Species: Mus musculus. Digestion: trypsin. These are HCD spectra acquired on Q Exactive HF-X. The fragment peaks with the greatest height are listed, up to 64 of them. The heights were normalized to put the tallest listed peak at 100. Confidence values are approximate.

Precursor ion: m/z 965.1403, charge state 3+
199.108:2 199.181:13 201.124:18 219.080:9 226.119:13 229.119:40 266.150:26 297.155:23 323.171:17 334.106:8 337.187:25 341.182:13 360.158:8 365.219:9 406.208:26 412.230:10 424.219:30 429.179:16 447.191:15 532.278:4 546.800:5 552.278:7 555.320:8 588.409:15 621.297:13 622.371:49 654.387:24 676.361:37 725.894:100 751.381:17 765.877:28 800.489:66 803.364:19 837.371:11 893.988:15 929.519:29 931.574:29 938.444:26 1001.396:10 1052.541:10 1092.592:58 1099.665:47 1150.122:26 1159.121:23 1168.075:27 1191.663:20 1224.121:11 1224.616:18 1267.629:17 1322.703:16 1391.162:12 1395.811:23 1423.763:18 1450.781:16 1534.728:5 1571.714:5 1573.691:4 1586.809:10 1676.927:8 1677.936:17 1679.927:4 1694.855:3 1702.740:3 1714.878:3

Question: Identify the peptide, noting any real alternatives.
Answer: IDMSLDDFQNKYTMVYEPDKTLVK
Confidence in the match: 99%

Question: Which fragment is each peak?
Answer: 588.409: y5; 800.489: y7; 1092.592: y9; 546.800: y9(2+); 1191.663: y10; 1322.703: y11; 1423.763: y12; 1586.809: y13; 1052.541: y17(2+); 1224.121: y20(2+); 1267.629: y21(2+); 229.119: b2; 360.158: b3; 447.191: b4; 1571.714: b13; 1702.740: b14; 429.179: b4-18; 201.124: a2; 334.106: internal DMS; 341.182: internal PDK; 406.208: internal NKY; 654.387: internal PDKTLV; 1224.616: y20(2+) isotope

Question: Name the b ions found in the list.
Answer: b2, b3, b4, b13 and b14.

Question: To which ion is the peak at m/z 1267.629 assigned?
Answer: Peak at m/z 1267.629, assigned y21(2+): the last 21 residues (SLDDFQNKYTMVYEPDKTLVK), charge 2+.

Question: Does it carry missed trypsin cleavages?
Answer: Yes, 2: after K11 and K20.

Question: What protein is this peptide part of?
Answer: BCLAF1 and THRAP3 family member 3 (Bclaf3, A2AG58), residues 538 to 561.